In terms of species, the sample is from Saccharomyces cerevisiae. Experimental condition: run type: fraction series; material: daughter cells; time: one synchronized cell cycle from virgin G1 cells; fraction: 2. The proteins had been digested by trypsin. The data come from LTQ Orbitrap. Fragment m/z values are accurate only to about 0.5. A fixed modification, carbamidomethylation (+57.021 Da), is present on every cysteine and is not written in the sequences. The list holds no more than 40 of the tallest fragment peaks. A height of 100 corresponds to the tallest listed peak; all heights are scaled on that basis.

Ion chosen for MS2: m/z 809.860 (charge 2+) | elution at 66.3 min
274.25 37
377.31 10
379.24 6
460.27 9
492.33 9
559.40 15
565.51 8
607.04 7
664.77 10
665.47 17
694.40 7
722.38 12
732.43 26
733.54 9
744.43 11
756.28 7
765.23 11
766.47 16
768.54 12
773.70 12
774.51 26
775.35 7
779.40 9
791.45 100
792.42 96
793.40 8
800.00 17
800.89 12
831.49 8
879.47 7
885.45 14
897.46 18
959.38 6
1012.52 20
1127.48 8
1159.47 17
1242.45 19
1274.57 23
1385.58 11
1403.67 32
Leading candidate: SKEDFDEYIDTEK (very strong, 99%)
Modifications: none
Formula: C70H103N15O29
Theoretical neutral mass: 1617.7046 Da
Share of listed intensity explained: 32%
Bonds covered: 9 of 12
Taxon: Saccharomyces cerevisiae
Precursor neutral mass: 1617.705 Da
Stretches of unproven order: Y8-I9, T11-K13
Peak labels:
274.25 37 = unassigned
377.31 10 = y3
379.24 6 = unassigned
460.27 9 = b4
492.33 9 = y4
559.40 15 = unassigned
565.51 8 = unassigned
607.04 7 = unassigned
664.77 10 = unassigned
665.47 17 = unassigned
694.40 7 = a6
722.38 12 = b6
732.43 26 = unassigned
733.54 9 = unassigned
744.43 11 = unassigned
756.28 7 = unassigned
765.23 11 = unassigned
766.47 16 = y12^2
768.54 12 = y6
773.70 12 = unassigned
774.51 26 = unassigned
775.35 7 = unassigned
779.40 9 = unassigned
791.45 100 = unassigned
792.42 96 = unassigned
793.40 8 = unassigned
800.00 17 = unassigned
800.89 12 = unassigned
831.49 8 = unassigned
879.47 7 = y7-H2O
885.45 14 = unassigned
897.46 18 = y7
959.38 6 = unassigned
1012.52 20 = y8
1127.48 8 = b9
1159.47 17 = y9
1242.45 19 = b10
1274.57 23 = y10
1385.58 11 = y11-H2O
1403.67 32 = y11